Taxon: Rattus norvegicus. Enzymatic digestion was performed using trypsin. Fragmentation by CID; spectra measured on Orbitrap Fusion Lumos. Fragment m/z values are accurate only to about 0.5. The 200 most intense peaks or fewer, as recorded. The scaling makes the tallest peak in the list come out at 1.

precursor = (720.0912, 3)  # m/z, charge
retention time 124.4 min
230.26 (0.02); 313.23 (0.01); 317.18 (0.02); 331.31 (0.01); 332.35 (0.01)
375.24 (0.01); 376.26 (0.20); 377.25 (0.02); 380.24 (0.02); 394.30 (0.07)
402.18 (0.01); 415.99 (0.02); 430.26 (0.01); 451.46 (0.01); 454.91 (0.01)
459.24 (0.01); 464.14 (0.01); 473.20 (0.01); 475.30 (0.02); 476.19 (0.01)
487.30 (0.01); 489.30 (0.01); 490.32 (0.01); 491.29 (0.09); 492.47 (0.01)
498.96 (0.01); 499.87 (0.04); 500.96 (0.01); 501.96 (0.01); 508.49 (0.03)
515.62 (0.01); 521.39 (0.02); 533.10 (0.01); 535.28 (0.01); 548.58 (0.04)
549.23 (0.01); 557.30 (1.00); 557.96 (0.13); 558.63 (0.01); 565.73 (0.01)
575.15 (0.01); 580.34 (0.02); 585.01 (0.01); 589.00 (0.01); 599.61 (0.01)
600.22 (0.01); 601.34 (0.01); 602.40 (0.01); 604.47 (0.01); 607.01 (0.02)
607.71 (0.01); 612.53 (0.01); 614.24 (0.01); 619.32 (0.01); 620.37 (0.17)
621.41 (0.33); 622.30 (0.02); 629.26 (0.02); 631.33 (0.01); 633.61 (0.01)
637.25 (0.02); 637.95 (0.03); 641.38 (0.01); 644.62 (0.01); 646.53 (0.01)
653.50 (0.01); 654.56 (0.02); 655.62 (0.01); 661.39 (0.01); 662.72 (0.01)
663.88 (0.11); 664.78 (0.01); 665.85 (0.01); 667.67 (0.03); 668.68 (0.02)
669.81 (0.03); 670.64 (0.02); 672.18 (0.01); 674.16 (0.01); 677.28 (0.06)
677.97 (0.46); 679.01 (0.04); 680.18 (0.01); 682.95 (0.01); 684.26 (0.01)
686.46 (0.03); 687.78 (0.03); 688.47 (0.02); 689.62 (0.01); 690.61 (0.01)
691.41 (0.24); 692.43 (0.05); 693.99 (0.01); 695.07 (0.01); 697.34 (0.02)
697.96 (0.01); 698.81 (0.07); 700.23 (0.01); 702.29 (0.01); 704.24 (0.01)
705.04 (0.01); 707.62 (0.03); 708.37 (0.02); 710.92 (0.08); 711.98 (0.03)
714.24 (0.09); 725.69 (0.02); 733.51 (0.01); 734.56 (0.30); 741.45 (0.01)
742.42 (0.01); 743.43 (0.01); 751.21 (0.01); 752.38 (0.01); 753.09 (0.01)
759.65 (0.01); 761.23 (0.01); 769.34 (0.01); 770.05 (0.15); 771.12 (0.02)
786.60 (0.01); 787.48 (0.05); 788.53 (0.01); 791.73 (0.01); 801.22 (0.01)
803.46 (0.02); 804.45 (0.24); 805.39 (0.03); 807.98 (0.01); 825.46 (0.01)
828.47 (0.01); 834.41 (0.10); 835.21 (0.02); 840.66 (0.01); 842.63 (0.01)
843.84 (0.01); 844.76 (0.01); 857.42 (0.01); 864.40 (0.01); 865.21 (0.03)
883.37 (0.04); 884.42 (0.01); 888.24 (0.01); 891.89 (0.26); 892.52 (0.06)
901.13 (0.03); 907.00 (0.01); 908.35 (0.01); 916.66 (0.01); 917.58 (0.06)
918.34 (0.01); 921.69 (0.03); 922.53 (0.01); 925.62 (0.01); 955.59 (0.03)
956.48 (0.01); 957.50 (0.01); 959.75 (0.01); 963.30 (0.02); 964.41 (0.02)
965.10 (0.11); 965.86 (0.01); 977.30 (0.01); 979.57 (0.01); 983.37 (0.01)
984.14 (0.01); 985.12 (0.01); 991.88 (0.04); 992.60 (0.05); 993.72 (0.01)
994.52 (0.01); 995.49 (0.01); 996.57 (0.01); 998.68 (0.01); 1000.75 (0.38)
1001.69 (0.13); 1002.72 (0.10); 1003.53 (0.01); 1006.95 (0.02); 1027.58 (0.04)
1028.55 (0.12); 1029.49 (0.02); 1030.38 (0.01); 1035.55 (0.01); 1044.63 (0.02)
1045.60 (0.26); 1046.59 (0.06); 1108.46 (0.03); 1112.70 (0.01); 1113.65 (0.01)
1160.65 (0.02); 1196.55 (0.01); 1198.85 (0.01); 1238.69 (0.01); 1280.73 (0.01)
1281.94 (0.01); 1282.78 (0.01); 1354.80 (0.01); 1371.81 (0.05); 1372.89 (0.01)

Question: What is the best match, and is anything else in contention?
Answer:
* (+229.16)-SLK(+229.16)PNDQILAEDK(+229.16) (0.99)

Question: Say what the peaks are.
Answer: 376.26 [y1] | 491.29 [y2] | 620.37 [y3] | 691.41 [y4] | 804.45 [y5] | 917.58 [y6] | 1045.60 [y7] | 637.95 [y9++] | 1371.81 [y10] | 686.46 [y10++] | 865.21 [y11++] | 921.69 [y12++] | 317.18 [b1] | 394.30 [b3++] | 499.87 [b5++] | 557.30 [b6++] | 621.41 [b7++] | 677.97 [b8++] | 734.56 [b9++] | 770.05 [b10++] | 834.41 [b11++] | 891.89 [b12++] | 1027.58 [y7-H2O] | 1028.55 [y7-NH3] | 714.24 [precursor-H2O+++] | 377.25 [y1 iso1] | 492.47 [y2 iso1] | 692.43 [y4 iso1] | 805.39 [y5 iso1] | 1029.49 [y7-NH3 iso1] | 1046.59 [y7 iso1] | 1372.89 [y10 iso1]

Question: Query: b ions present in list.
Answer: b1, b3, b5, b6, b7, b8, b9, b10, b11 and b12.

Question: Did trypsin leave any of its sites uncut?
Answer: No missed cleavages.

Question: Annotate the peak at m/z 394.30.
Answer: The ion b3++ gives the peak at m/z 394.30; it corresponds to the first 3 residues (SLK), charge 2+.